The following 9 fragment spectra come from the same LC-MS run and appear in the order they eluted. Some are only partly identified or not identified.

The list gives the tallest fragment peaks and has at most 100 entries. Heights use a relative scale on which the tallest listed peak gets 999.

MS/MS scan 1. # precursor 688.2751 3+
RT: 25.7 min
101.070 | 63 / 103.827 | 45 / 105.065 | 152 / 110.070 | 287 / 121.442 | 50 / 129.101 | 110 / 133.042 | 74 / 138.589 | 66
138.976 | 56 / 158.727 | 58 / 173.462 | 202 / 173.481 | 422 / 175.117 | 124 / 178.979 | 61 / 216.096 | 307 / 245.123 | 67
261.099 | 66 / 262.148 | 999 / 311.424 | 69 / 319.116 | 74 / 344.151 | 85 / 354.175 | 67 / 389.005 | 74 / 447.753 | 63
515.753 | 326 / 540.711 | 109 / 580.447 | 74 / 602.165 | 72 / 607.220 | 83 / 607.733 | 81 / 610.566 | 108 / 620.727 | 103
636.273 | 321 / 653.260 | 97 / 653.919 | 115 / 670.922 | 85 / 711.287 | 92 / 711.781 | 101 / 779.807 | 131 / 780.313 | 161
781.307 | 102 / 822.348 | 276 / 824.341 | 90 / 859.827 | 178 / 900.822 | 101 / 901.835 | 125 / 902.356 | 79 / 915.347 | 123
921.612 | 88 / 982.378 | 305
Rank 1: SQQC(cam)HGSTGHC(cam)WC(cam)VDSR at M+1, probability 99%
Monoisotopic mass: 2060.8000 Da; Share of listed intensity explained: 54%
What each peak is: 101.070 immonium Q, 110.070 immonium H, 133.042 immonium C(cam), 175.117 y1, 216.096 b2, 245.123 y2-NH3, 262.148 y2, 344.151 b3, 540.711 b10 2+, 620.727 b11 2+, 636.273 y5, 711.287 y12 2+, 779.807 y13 2+, 780.313 y13 2+ 13C, 822.348 y6, 859.827 y14 2+, 900.822 b15 2+, 915.347 y15-NH3 2+, 982.378 y7

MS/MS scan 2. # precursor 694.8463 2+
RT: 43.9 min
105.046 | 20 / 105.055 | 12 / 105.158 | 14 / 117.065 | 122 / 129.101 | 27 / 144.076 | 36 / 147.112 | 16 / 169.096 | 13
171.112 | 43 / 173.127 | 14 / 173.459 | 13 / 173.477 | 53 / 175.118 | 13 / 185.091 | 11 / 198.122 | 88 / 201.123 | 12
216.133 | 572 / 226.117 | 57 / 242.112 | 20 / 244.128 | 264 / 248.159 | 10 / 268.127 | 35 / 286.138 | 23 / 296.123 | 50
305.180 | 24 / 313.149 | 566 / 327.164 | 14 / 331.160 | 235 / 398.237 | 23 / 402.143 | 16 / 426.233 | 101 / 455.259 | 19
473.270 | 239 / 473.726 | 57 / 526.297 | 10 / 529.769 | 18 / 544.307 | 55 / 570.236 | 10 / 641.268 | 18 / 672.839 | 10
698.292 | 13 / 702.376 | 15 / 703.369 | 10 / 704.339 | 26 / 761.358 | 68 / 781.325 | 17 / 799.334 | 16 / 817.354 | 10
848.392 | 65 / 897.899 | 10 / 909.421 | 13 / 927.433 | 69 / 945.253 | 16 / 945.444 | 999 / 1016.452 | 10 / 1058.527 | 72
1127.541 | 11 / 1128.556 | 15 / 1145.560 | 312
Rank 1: no confident match

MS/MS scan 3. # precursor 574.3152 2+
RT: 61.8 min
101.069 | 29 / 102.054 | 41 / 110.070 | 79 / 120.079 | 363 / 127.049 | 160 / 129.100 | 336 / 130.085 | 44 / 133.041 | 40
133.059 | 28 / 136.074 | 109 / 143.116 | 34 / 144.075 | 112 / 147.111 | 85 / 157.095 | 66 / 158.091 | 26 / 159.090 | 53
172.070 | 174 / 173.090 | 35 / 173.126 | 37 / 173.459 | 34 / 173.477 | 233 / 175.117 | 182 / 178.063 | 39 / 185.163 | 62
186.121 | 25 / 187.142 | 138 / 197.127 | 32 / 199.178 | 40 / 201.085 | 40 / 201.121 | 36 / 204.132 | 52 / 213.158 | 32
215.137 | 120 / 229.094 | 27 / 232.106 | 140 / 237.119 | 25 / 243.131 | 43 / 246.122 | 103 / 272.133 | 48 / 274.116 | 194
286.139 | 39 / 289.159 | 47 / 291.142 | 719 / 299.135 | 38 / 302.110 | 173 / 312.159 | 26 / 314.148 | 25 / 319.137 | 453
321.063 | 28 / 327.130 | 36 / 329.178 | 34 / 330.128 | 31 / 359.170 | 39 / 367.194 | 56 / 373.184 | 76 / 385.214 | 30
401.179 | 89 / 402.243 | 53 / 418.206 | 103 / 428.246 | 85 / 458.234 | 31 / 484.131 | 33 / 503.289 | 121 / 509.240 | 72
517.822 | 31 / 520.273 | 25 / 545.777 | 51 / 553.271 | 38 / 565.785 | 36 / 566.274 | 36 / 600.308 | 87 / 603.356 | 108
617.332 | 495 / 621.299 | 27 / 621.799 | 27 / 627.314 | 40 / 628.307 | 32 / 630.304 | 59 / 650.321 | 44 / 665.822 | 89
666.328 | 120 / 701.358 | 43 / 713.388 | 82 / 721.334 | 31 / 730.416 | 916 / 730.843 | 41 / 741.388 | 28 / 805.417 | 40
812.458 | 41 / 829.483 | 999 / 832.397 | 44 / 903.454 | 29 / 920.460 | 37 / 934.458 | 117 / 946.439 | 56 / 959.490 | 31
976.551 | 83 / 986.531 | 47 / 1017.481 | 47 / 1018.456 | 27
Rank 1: (cam)-NFVINTINR, probability 80%
What each peak is: 120.079 immonium F, 144.075 a1, 158.091 y1-NH3, 172.070 b1, 175.117 y1, 185.163 int(VI-CO), 187.142 int(TI-CO), 197.127 int(TI-H2O), 213.158 int(VI), 215.137 int(TI), 272.133 y2-NH3, 289.159 y2, 291.142 a2, 302.110 b2-NH3, 319.137 b2, 329.178 int(INT), 385.214 y3-NH3, 401.179 b3-NH3, 402.243 y3, 418.206 b3, 428.246 int(VINT), 503.289 y4, 600.308 y5-NH3, 617.332 y5, 627.314 b5-H2O, 628.307 b5-NH3, 713.388 y6-NH3, 730.416 y6, 812.458 y7-NH3, 829.483 y7, 976.551 y8

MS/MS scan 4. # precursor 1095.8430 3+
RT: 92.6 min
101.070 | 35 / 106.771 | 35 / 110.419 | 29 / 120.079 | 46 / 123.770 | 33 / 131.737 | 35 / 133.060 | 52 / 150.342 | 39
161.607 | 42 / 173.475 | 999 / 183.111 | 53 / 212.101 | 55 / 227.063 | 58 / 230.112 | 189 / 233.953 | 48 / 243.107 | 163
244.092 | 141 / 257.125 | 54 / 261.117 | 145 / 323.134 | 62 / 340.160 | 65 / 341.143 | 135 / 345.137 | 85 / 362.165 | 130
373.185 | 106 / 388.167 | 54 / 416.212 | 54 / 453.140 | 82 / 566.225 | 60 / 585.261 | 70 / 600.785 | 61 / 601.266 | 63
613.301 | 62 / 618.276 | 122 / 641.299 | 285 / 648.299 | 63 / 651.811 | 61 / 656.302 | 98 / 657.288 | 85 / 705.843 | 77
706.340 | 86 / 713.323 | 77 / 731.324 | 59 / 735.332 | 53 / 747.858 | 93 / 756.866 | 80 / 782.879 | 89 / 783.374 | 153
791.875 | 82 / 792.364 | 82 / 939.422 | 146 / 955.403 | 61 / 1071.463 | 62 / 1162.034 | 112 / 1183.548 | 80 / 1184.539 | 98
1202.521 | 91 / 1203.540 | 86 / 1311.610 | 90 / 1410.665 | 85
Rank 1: FGGEHIPNSPFQVTALEGDSPDQLMQQTQN, probability 90%
Monoisotopic mass: 3284.5044 Da; Share of listed intensity explained: 53%; From protein: Filamin-A (H4Q32_015835, A0ABQ8LGI7); Protein positions: 1476-1505; Species: Labeo rohita; Specificity: one end was not made by the enzyme
What each peak is: 101.070 immonium Q, 120.079 immonium F, 133.060 y1, 243.107 y2-H2O, 244.092 y2-NH3, 261.117 y2, 341.143 int(PDQ), 345.137 y3-NH3, 362.165 y3, 373.185 int(PFQ), 585.261 int(PDQLM), 601.266 y5-NH3, 613.301 a6, 618.276 y5, 641.299 b6, 656.302 b12 2+, 705.843 b13 2+, 706.340 b13 2+ 13C, 713.323 int(PDQLMQ), 731.324 y6-H2O, 747.858 b14-NH3 2+, 782.879 b15-H2O 2+, 783.374 b15-NH3 2+, 791.875 b15 2+, 939.422 b9, 1183.548 b11, 1184.539 y10-H2O, 1202.521 y10, 1203.540 b23-H2O 2+, 1311.610 b12, 1410.665 b13

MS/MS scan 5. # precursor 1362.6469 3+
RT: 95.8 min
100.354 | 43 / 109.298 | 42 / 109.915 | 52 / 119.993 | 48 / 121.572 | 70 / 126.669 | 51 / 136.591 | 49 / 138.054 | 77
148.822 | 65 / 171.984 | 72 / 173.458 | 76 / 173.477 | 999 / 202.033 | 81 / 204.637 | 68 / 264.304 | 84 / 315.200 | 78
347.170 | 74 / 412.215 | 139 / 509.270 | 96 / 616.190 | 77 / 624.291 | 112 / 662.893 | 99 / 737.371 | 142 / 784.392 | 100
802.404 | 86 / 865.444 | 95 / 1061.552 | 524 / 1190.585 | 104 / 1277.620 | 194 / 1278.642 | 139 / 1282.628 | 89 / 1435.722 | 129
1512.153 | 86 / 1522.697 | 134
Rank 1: ITQMQSISC(cam)TSGQVPSVQVGMLAMDSASEPVQLDFTNK at M+1, probability 40%; ITQMQSISC(cam)TSGQ(deam)VPSVQVGMLAMDSASEPVQLDFTNK, probability 35%; ITQMQSISC(cam)TSGQVPSVQ(deam)VGMLAMDSASEPVQLDFTNK, probability 15%
Deamidation and a 13C precursor both add about 1 Da.
What each peak is, assuming the first: 315.200 a3, 412.215 int(QVPS), 509.270 y4, 624.291 y5, 737.371 y6, 784.392 b7-H2O, 802.404 b7, 865.444 y7, 1061.552 y9, 1190.585 y10, 1277.620 y11, 1282.628 y24 2+, 1435.722 y13

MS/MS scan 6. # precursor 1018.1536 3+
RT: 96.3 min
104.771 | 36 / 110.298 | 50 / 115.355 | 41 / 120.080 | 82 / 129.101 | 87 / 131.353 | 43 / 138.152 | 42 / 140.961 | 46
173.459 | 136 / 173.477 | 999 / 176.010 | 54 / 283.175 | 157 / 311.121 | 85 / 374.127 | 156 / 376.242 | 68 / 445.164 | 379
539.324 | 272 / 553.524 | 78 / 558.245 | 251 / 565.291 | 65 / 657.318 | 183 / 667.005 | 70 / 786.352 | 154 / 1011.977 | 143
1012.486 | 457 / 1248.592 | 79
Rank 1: (carb)-SGDAAIVEMIPGKPMC(cam)VESFSTYPPLGR, probability 40%
What each peak is: 120.080 immonium F, 283.175 int(PGK), 374.127 b4, 445.164 b5, 539.324 y5, 558.245 b6, 657.318 b7, 786.352 b8, 1011.977 y18 2+, 1012.486 precursor-NH3 3+

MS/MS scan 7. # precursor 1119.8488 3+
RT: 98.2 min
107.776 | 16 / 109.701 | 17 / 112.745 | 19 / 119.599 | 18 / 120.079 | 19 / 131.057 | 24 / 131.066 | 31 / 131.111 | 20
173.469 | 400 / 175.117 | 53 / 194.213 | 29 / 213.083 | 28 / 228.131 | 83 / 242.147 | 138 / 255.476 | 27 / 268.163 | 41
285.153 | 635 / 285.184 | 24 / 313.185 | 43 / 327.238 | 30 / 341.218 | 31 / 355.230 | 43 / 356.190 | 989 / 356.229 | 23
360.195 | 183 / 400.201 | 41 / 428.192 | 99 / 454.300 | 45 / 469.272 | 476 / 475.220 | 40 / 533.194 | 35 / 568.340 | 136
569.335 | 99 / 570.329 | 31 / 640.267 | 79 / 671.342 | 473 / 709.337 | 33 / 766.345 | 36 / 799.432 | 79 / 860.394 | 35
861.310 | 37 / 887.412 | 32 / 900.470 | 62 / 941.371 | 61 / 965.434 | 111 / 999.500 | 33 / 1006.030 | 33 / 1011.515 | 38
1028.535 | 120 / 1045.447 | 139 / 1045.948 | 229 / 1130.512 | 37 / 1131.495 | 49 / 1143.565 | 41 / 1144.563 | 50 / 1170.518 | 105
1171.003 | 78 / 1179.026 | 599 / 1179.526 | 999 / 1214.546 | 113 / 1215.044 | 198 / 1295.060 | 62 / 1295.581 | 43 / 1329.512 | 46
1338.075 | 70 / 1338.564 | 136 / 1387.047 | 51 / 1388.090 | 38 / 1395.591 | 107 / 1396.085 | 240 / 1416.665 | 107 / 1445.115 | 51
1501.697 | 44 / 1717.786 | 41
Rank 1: (carb)-ALGALVDSC(cam)APGLC(cam)PDWDSWDQTKPVDNAR, probability 90%
Monoisotopic mass: 3356.5190 Da; Share of listed intensity explained: 80%
What each peak is: 175.117 y1, 213.083 int(PD), 228.131 b2, 242.147 int(LGA), 268.163 int(PGL), 285.153 b3, 341.218 int(GALV), 355.230 int(LGAL), 356.190 b4, 360.195 y3, 428.192 int(PGLC(cam)), 469.272 b5, 475.220 y4, 568.340 b6, 640.267 int(PGLC(cam)PD), 671.342 y6, 766.345 y13 2+, 799.432 y7, 900.470 y8, 965.434 y16 2+, 1011.515 y9-NH3, 1028.535 y9, 1045.447 y17 2+, 1045.948 y17 2+ 13C, 1130.512 y19 2+, 1143.565 y10, 1144.563 y10 13C, 1170.518 y20-NH3 2+, 1179.026 y20 2+, 1179.526 y20 2+ 13C, 1214.546 y21 2+, 1215.044 y21 2+ 13C, 1338.075 y23 2+, 1395.591 y24 2+, 1396.085 y24 2+ 13C, 1416.665 y12, 1445.115 y25 2+, 1717.786 y14

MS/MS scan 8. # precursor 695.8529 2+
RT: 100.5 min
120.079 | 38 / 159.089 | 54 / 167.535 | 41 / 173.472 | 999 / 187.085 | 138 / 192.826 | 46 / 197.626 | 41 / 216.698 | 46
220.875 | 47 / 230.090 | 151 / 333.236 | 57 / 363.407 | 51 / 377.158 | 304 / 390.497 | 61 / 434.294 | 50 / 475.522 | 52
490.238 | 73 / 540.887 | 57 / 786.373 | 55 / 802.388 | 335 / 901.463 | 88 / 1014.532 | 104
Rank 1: (carb)-WFIVPSENLDK, probability 40%
What each peak is: 120.079 immonium F, 159.089 immonium W, 230.090 b1, 377.158 b2, 490.238 b3, 802.388 y7, 901.463 y8, 1014.532 y9

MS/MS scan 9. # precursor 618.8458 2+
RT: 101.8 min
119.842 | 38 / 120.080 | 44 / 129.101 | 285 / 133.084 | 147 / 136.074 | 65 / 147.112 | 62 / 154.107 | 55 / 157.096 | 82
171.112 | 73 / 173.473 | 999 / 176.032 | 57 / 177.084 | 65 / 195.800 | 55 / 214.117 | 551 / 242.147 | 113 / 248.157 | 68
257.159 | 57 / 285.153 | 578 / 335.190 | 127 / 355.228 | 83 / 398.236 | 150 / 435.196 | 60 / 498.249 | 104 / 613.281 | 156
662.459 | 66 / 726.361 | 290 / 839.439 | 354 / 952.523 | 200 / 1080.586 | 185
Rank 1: (carb)-LGALLIDYSTK, probability 90%
Monoisotopic mass: 1235.6762 Da; Share of listed intensity explained: 66%
What each peak is: 129.101 a1, 136.074 immonium Y, 147.112 y1, 157.096 b1, 214.117 b2, 242.147 int(GAL), 248.157 y2, 257.159 a3, 285.153 b3, 335.190 y3, 398.236 b4, 498.249 y4, 613.281 y5, 726.361 y6, 839.439 y7, 952.523 y8, 1080.586 y10

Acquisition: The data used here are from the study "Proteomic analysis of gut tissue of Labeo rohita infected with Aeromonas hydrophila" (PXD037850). Sample from Labeo rohita. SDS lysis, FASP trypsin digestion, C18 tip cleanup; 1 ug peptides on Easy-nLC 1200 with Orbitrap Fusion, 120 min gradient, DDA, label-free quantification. Conditions of this sample: material: intestine tissue; treatment: vehicle (PBS injection); time: 48 hours post infection. Proteolysis was carried out with trypsin. Peptides were fragmented with HCD and the spectra were recorded on Orbitrap Fusion.